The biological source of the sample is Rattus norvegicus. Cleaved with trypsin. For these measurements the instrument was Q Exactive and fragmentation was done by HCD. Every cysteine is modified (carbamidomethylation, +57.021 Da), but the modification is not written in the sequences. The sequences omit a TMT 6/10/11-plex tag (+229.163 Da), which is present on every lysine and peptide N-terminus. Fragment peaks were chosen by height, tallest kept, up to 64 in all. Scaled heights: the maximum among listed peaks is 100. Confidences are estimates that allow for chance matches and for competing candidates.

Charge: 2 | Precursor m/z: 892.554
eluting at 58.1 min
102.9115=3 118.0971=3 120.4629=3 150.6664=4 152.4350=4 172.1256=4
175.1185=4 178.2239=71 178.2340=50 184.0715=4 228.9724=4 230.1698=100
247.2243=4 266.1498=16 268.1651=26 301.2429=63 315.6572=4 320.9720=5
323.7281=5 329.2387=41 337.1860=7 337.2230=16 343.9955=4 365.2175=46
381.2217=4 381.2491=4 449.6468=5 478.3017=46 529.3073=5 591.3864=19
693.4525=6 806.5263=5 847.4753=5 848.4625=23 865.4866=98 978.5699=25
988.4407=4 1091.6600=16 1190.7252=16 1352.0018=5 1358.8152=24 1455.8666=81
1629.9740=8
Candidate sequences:
#1 VPPAVIIPPAAPLSGR: 0.99
PTMs: only the fixed ones
Formula: C81[13C]4H143N20[15N]O20
Theoretical neutral mass: 1783.0923 Da
Share of listed intensity explained: 76%
Bond coverage: 8 of 15
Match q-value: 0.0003
Precursor neutral mass: 1783.093 Da
Order taken from the database: P3-A4, P8-A11, P12-G15
Annotation: 175.12 -> y1; 230.17 -> cleaved tag; 266.15 -> internal PPA; 268.17 -> internal PAV; 301.24 -> a1; 329.24 -> b1; 337.19 -> internal PPAA; 365.22 -> internal PPAV; 381.25 -> internal PAVI; 478.30 -> internal PPAVI; 529.31 -> y5; 591.39 -> internal PPAVII; 693.45 -> b5; 806.53 -> b6; 847.48 -> y9-18; 848.46 -> y9-17; 865.49 -> y9; 978.57 -> y10; 1091.66 -> y11; 1190.73 -> y12; 1358.82 -> y14; 1455.87 -> y15